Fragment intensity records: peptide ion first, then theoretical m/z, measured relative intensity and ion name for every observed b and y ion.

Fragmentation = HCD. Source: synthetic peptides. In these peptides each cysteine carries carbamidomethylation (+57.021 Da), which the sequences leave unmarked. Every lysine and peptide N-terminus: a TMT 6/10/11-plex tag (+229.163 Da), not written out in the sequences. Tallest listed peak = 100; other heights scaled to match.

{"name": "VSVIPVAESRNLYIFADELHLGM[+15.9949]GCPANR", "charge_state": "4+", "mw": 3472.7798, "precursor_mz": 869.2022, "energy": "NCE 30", "data": {"175.119": [20, "y1+"], "289.162": [3, "y2+"], "329.239": [13, "b1+"], "457.252": [20, "y4+"], "515.339": [7, "b3+"], "564.755": [37, "y10++"], "621.298": [23, "y11++"], "628.423": [27, "b4+"], "634.382": [3, "b10++"], "674.304": [17, "y6+"], "685.819": [13, "y12++"], "747.946": [10, "b12++"], "817.395": [10, "y21+++"], "828.455": [73, "b20+++"], "829.477": [40, "b13++"], "866.149": [43, "b21+++"], "878.361": [80, "y8+"], "885.157": [17, "b22+++"], "886.019": [33, "b14++"], "934.168": [7, "b23+++"], "959.554": [20, "b15++"], "991.445": [43, "y9+"], "995.072": [10, "b16++"], "1006.519": [10, "b25+++"], "1024.624": [13, "b8+"], "1052.586": [53, "b17++"], "1100.563": [10, "b28+++"], "1117.107": [90, "b18++"], "1128.504": [13, "y10+"], "1173.649": [100, "b19++"]}}

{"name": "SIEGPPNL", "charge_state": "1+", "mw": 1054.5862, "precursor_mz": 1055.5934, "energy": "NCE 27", "data": {"317.202": [13, "b1+"], "343.198": [5, "y3+"], "430.286": [31, "b2+"], "440.250": [57, "y4+"], "497.272": [8, "y5+"], "559.329": [100, "b3+"], "616.350": [65, "b4+"], "626.314": [4, "y6+"], "713.403": [19, "b5+"], "739.398": [4, "y7+"], "810.456": [2, "b6+"], "924.499": [17, "b7+"]}}

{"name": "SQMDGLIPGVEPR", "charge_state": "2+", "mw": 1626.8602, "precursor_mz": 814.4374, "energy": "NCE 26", "data": {"175.119": [11, "y1+"], "272.172": [100, "y2+"], "317.202": [12, "b1+"], "401.214": [3, "y3+"], "445.261": [12, "b2+"], "500.283": [1, "y4+"], "557.304": [3, "y5+"], "576.301": [9, "b3+"], "654.357": [49, "y6+"], "691.328": [73, "b4+"], "748.350": [6, "b5+"], "767.441": [7, "y7+"], "861.434": [31, "b6+"], "880.525": [2, "y8+"], "937.547": [71, "y9+"], "974.518": [75, "b7+"], "1052.573": [8, "y10+"], "1128.592": [4, "b9+"], "1183.614": [9, "y11+"], "1227.661": [7, "b10+"], "1356.703": [35, "b11+"], "1453.756": [3, "b12+"]}}

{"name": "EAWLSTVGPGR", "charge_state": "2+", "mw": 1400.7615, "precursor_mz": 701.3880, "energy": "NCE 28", "data": {"175.119": [28, "y1+"], "232.140": [2, "y2+"], "329.193": [16, "y3+"], "359.213": [100, "b1+"], "386.215": [37, "y4+"], "430.250": [69, "b2+"], "485.283": [14, "y5+"], "586.331": [12, "y6+"], "616.329": [51, "b3+"], "673.363": [45, "y7+"], "729.413": [46, "b4+"], "786.447": [34, "y8+"], "816.445": [17, "b5+"], "917.493": [22, "b6+"], "972.526": [35, "y9+"], "1016.561": [23, "b7+"], "1043.563": [47, "y10+"], "1073.583": [28, "b8+"], "1227.657": [6, "b10+"]}}

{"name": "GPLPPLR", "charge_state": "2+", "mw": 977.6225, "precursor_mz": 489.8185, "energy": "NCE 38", "data": {"175.119": [64, "y1+"], "287.192": [19, "b1+"], "288.203": [2, "y2+"], "298.200": [5, "y5++"], "384.244": [5, "b2+"], "385.256": [4, "y3+"], "482.309": [18, "y4+"], "497.328": [100, "b3+"], "594.381": [5, "b4+"], "595.393": [3, "y5+"], "692.445": [11, "y6+"], "804.518": [10, "b6+"]}}

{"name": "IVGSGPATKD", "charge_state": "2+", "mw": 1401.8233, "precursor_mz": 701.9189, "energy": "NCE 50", "data": {"343.254": [100, "b1+"], "442.323": [27, "b2+"], "491.303": [17, "y2+"], "499.344": [22, "b3+"], "586.376": [15, "b4+"], "592.350": [14, "y3+"], "643.398": [15, "b5+"], "663.387": [4, "y4+"], "740.450": [2, "b6+"], "760.440": [7, "y5+"], "811.488": [3, "b7+"], "817.462": [4, "y6+"], "904.494": [2, "y7+"], "961.515": [3, "y8+"]}}

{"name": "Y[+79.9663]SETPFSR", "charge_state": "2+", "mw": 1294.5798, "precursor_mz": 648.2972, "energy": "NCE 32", "data": {"175.119": [100, "y1+"], "262.151": [33, "y2+"], "304.164": [3, "y5++"], "409.219": [6, "y3+"], "473.200": [25, "b1+"], "506.272": [88, "y4+"], "560.232": [10, "b2+"], "607.320": [75, "y5+"], "689.274": [72, "b3+"], "736.362": [7, "y6+"], "790.322": [98, "b4+"], "823.394": [18, "y7+"], "1034.443": [30, "b6+"], "1121.475": [16, "b7+"]}}

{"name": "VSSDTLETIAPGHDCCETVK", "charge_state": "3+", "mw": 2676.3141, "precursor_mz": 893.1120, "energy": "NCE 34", "data": {"329.239": [10, "b1+"], "376.276": [55, "y1+"], "475.344": [10, "y2+"], "576.392": [25, "y3+"], "618.330": [28, "b4+"], "639.294": [15, "y8++"], "667.805": [8, "y9++"], "705.434": [13, "y4+"], "716.332": [100, "y10++"], "719.377": [43, "b5+"], "751.850": [11, "y11++"], "832.461": [39, "b6+"], "961.504": [40, "b7+"], "1025.496": [30, "y6+"], "1062.552": [56, "b8+"], "1140.523": [30, "y7+"], "1175.636": [14, "b9+"], "1246.673": [31, "b10+"], "1431.656": [43, "y10+"]}}

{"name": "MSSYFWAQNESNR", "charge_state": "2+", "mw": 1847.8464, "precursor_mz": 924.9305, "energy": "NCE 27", "data": {"175.119": [34, "y1+"], "289.162": [11, "y2+"], "361.211": [100, "b1+"], "376.194": [74, "y3+"], "448.243": [41, "b2+"], "535.275": [41, "b3+"], "619.279": [23, "y5+"], "698.338": [59, "b4+"], "747.338": [33, "y6+"], "818.375": [55, "y7+"], "845.406": [95, "b5+"], "1004.454": [56, "y8+"], "1031.486": [46, "b6+"], "1102.523": [41, "b7+"], "1151.523": [46, "y9+"], "1230.582": [22, "b8+"], "1473.667": [24, "b10+"], "1488.650": [45, "y12+"]}}